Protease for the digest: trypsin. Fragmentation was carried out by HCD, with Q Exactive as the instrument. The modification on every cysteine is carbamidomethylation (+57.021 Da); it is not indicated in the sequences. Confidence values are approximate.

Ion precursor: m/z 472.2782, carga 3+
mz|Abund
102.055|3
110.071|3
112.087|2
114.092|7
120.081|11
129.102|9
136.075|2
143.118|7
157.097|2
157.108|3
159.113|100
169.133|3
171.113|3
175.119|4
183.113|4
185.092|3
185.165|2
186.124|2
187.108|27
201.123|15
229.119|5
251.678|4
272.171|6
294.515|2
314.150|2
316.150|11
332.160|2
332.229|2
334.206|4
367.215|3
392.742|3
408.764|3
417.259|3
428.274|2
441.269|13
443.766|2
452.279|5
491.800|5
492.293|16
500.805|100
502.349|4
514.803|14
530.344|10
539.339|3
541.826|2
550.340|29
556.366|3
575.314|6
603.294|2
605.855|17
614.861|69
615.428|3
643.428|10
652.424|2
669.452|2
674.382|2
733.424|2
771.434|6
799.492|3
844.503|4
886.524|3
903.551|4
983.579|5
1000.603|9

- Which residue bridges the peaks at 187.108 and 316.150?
  The observed gap, 129.042, agrees with the residue mass of glutamate (E), 129.043.

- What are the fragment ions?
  {"175.119": "y1 +R", "272.171": "y2 +P", "428.274": "y3 +R", "556.366": "y4 +K", "669.452": "y5 +L", "408.764": "y6^2 +F", "903.551": "y7 +S", "452.279": "y7^2", "1000.603": "y8 +P", "500.805": "y8^2", "550.340": "y9^2 +V", "614.861": "y10^2 +E", "187.108": "b2 +SV", "316.150": "b3 +E", "157.108": "y1-H2O", "539.339": "y4-NH3", "652.424": "y5-NH3", "799.492": "y6-NH3", "886.524": "y7-NH3", "443.766": "y7-NH3^2", "983.579": "y8-NH3", "491.800": "y8-H2O^2", "492.293": "y8-NH3^2", "541.826": "y9-NH3^2", "605.855": "y10-H2O^2", "159.113": "a2", "157.097": "int. PS-CO", "185.092": "int. PS", "201.123": "int. VE-CO", "229.119": "int. VE", "314.150": "int. PSF-H2O", "332.160": "int. PSF", "102.055": "imm(E)", "112.087": "imm(R-NH3)", "120.081": "imm(F)"}

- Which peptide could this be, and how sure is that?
    SVEVPSFLKRPR (almost certain)